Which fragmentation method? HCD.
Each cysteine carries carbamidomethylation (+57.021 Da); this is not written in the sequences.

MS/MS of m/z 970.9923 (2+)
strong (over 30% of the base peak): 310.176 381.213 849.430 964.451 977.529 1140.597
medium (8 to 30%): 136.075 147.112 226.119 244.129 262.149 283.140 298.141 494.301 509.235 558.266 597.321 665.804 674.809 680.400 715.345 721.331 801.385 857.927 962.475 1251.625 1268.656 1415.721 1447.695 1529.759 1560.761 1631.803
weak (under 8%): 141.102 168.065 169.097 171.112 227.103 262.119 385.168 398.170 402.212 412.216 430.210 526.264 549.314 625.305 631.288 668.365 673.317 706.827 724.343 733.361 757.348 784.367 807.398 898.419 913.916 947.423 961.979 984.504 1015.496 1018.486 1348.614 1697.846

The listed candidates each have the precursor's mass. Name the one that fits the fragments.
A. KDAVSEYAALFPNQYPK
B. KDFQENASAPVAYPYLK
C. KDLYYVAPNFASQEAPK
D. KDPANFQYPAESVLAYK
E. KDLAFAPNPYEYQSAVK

Answer D: KDPANFQYPAESVLAYK. The matched b and y ions number 4 for A, 4 for B, 4 for C, 24 for D and 4 for E.

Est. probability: 99%
Peak identities: y9+ = 977.529, y15++ = 849.430, y10+ = 1140.597, y2+ = 310.176, y3+ = 381.213, b8+ = 964.451, y4+ = 494.301, internal PANFQY = 721.331, y11+ = 1268.656, y12+ = 1415.721, b15+ = 1631.803, immonium Y = 136.075, b14+ = 1560.761, internal PAN = 283.140, y13+ = 1529.759, y6+ = 680.400, b5-NH3+ = 509.235, b10-NH3++ = 558.266, precursor-NH3++ = 962.475, b12-H2O++ = 665.804, b7+ = 801.385, b2+ = 244.129, internal PAESVL = 597.321, y1+ = 147.112, b13-H2O++ = 715.345, b12++ = 674.809, internal PAE = 298.141, b13+ = 1447.695, b2-H2O+ = 226.119, y11-NH3+ = 1251.625, b5+ = 526.264, b11++ = 631.288, precursor-H2O++ = 961.979, internal PA-CO = 141.102, y15+ = 1697.846, b7-NH3+ = 784.367, internal PA = 169.097, y16-NH3++ = 898.419, b15-H2O++ = 807.398, b12+ = 1348.614, b4+ = 412.216, b8-NH3+ = 947.423, internal PANF = 430.210, internal NF = 262.119, b13++ = 724.343, b2-NH3+ = 227.103, internal DPAN = 398.170